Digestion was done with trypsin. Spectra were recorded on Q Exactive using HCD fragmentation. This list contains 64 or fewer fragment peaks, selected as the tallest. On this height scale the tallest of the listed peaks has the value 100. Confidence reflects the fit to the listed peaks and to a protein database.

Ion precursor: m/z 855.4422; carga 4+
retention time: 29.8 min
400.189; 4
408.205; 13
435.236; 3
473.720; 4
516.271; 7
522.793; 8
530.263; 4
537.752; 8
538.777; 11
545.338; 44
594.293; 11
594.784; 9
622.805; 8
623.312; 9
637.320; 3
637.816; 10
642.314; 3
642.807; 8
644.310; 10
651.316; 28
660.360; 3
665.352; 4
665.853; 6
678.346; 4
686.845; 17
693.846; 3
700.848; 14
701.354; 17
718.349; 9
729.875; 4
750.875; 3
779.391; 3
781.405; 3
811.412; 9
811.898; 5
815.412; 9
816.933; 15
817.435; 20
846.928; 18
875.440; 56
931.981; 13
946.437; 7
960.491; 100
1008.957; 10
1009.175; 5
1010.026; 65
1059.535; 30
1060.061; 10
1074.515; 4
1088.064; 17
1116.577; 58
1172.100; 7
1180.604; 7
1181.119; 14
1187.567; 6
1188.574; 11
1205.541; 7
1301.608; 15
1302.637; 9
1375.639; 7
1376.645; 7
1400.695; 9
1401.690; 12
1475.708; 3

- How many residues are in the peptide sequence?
  33 residues.

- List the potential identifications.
  1) LPSHPEGPPFQGGVVGLGAYELGDRVEDLGLSR	99%

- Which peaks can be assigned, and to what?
  960.491 [y18²⁺], 1010.026 [y19²⁺], 1116.577 [y22²⁺], 875.440 [y16²⁺], 545.338 [y5], 1059.535 [b10], 651.316 [b13²⁺], 846.928 [y15²⁺], 701.354 [b14²⁺ iso1], 1088.064 [y21²⁺], 1301.608 [b13], 700.848 [b14²⁺], 408.205 [b8²⁺], 931.981 [y17²⁺], 1401.690 [b14 iso1], 594.293 [b11²⁺], 1400.695 [b14], 815.412 [b8], 623.312 [b12²⁺ iso1], 718.349 [b7], 811.412 [y14²⁺], 522.793 [y9²⁺], 642.807 [b13-NH3²⁺], 622.805 [b12²⁺], 1172.100 [y23-NH3²⁺], 1180.604 [y23²⁺], 1187.567 [b11], 665.853 [y12²⁺ iso1], 729.875 [y13²⁺], 665.352 [y12²⁺], 530.263 [b10²⁺], 660.360 [y6], 642.314 [b13-H2O²⁺], 435.236 [b4]

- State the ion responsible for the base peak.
  m/z 960.491 represents y18²⁺, namely the last 18 residues (GLGAYELGDRVEDLGLSR), charge 2+.